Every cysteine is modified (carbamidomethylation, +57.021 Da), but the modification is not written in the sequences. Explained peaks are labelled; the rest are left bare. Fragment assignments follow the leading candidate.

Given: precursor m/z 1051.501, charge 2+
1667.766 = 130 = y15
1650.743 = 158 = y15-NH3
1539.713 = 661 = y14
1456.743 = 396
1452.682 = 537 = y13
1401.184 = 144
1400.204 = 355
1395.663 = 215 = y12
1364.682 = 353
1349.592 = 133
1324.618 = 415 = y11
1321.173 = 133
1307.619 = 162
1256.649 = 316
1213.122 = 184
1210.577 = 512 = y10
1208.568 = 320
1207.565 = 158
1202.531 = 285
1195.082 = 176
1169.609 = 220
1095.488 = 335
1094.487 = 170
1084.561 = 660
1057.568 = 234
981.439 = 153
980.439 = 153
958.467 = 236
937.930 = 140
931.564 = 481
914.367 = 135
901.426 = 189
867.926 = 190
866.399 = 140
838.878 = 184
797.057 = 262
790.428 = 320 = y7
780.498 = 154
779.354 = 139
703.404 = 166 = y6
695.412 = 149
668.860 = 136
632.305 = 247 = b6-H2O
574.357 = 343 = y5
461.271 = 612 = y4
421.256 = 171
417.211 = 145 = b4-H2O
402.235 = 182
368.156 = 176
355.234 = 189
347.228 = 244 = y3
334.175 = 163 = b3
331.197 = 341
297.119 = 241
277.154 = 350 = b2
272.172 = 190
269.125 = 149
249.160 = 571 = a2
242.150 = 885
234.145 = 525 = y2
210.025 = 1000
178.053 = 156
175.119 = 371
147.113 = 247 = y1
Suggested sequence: YLGTQSGANCPYSEINLSK [firm, 99%]
Modifications: only the fixed ones
Chemical formula: C90H140N24O32S
Monoisotopic mass: 2100.9786 Da
Explained intensity: 36%
Bond coverage: 15 of 18
Source protein: Lethal(3)malignant brain tumor-like protein 3 (L3mbtl3, Q8BLB7)
Location: 574-592
Species: Mus musculus
Precursor neutral mass: 2100.987 Da

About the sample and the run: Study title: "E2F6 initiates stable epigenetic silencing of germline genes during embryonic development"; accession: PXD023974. The sample was taken from Mus musculus. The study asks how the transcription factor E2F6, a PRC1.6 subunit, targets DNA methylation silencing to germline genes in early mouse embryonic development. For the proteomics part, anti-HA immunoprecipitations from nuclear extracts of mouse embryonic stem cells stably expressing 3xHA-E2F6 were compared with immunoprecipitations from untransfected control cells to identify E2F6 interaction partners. The sample: strain: E14TG2a embryonic stem cells; material: nuclear extract; genotype: control (no tagged E2F6); treatment: anti-HA immunoprecipitation. MS used: Q Exactive Plus.